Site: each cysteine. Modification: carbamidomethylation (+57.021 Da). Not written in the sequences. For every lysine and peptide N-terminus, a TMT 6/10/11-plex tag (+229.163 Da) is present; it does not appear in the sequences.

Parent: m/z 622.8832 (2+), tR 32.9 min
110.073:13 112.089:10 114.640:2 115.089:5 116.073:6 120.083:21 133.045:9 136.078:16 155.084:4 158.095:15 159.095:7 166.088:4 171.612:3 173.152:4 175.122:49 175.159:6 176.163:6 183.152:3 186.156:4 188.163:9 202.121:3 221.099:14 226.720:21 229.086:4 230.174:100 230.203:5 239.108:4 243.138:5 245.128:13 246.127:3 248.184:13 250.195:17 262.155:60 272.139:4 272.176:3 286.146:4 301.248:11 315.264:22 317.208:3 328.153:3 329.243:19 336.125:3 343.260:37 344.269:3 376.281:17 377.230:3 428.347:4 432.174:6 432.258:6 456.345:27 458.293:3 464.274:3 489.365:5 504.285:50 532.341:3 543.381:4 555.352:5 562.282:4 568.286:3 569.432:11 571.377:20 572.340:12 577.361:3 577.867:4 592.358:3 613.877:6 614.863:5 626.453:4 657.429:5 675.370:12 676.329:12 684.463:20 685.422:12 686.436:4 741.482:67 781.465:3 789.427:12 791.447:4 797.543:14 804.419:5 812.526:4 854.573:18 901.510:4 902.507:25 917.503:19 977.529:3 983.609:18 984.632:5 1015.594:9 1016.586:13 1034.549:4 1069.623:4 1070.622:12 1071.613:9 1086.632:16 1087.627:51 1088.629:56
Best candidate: LLLGDLESR - 99%
Calculated monoisotopic mass: 1243.7339 Da
Precursor mass error: +14.4 ppm
Share of listed intensity explained: 45%
Bond coverage: 8 of 8
Precursor neutral mass: 1243.752 Da
Order not fixed by the main ion series: none
Marked peaks: 175.122 y(1), 262.155 y(2), 504.285 y(4), 789.427 y(7), 902.507 y(8), 343.260 b(1), 456.345 b(2), 569.432 b(3), 626.453 b(4), 741.482 b(5), 854.573 b(6), 983.609 b(7), 158.095 y(1)-NH3, 245.128 y(2)-NH3, 315.264 a(1), 428.347 a(2), 613.877 precursor-H2O²⁺, 286.146 int LGD, 112.089 R-NH3 immonium, 230.174 intact tag, 246.127 y(2)-NH3+i, 344.269 b(1)+i
Probably mixed in: VLELLCNR, charge 2, m/z 623.37; its peaks: 562.282 y(4), 571.377 b(3), 675.370 y(5), 684.463 b(4), 797.543 b(5), 804.419 y(6), 917.503 y(7), 1071.613 b(7)

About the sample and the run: The sample under study is from Arabidopsis thaliana. Sample conditions: material: whole seedlings. Enzyme: trypsin. Instrument: Q Exactive (fragmentation by HCD).